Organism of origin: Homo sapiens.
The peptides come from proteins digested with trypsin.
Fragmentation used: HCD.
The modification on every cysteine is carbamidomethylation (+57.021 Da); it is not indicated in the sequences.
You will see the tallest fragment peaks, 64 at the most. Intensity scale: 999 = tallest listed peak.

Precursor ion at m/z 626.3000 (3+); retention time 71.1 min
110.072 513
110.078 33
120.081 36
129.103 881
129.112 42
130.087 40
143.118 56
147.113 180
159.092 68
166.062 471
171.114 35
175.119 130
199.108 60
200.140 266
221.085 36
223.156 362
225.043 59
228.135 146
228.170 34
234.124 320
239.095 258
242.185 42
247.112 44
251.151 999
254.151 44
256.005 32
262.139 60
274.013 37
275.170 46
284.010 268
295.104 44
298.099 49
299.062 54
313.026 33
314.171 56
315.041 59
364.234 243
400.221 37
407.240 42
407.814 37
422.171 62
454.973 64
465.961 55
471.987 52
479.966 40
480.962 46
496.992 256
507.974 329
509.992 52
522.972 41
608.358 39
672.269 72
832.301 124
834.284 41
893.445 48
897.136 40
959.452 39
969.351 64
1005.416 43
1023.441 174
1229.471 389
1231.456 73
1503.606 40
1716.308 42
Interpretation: IHLGVKPYHCSYCDK (prob. 99%)
Mass error: +1.1 ppm
Matched intensity: 48%
Bond coverage: 9 of 14
Source protein: Zinc finger protein 362 (ZNF362, Q5T0B9)
Fragment assignments: 110.072 = H immonium | 129.103 = y1-H2O | 130.087 = y1-NH3 | 147.113 = y1 | 223.156 = a2 | 251.151 = b2 | 262.139 = y2 | 364.234 = b3 | 407.240 = internal HLGV | 422.171 = y3 | 672.269 = y5 | 832.301 = y6 | 969.351 = y7 | 1229.471 = y9